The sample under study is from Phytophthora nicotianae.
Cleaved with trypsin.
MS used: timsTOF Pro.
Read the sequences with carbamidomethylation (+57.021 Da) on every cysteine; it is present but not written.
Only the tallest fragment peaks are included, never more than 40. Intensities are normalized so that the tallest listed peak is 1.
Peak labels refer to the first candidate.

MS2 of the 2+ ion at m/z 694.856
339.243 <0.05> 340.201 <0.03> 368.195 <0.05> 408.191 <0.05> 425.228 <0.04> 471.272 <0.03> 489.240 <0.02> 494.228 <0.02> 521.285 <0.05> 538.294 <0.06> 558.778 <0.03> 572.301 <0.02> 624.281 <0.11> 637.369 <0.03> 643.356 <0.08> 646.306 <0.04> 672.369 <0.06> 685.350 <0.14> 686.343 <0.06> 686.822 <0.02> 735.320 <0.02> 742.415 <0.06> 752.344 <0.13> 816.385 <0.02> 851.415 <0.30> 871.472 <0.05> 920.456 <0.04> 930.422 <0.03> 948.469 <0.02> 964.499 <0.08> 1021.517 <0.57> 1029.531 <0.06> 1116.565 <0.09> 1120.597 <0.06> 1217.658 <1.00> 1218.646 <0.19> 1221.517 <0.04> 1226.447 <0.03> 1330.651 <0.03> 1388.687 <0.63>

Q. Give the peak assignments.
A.
y6	624.281
y7	752.344
y8	851.415
y9	964.499
y10	1021.517
y11	1120.597
y12	1217.658
b4	368.195
b6	538.294
b7	637.369
y7-NH3	735.320
b5-NH3	408.191
a4	340.201
parent-NH3++	686.343

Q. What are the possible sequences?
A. GNPVGIVQSTSSDK
Assignment confidence: very high